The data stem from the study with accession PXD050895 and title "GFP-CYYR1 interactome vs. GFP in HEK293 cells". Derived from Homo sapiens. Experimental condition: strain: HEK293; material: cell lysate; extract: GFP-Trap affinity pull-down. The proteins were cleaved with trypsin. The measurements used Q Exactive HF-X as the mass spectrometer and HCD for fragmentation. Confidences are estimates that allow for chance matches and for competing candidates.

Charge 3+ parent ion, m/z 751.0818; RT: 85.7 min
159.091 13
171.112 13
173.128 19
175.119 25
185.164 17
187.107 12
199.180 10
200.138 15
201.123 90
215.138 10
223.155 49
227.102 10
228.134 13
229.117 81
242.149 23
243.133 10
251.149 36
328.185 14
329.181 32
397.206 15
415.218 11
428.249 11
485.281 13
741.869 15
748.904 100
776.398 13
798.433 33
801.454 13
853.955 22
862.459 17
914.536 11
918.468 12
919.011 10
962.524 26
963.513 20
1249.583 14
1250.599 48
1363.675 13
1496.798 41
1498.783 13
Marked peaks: y7 = 801.45 | y8 +L = 914.54 | y13 = 1496.80 | y13 2+ = 748.90 | y14 2+ +V = 798.43 | y15 2+ +Q = 862.46 | y16 2+ +L = 919.01 | y17 2+ +S = 962.52 | b2 +DL = 229.12 | b3 +V = 328.19 | b4 +S = 415.22 | y15-NH3 2+ = 853.96 | b4-H2O = 397.21 | b9-H2O = 963.51 | a2 = 201.12 | internal-VS = 187.11 | internal-QV-CO = 200.14 | internal-PE = 227.10 | internal-QV = 228.13 | internal-LQ = 242.15 | internal-SLQ = 329.18 | internal-VSLQ = 428.25
Ranking:
1) DLVSLQVPEEQVLNAALREK [very likely]
Precursor error: +0.7 ppm
Intensity explained: 64%
Cleavages seen: 8 of 19
Protein: Protein phosphatase 1 regulatory subunit 35 (PPP1R35, Q8TAP8)
Residues: 163-182
Measured neutral mass: 2250.224 Da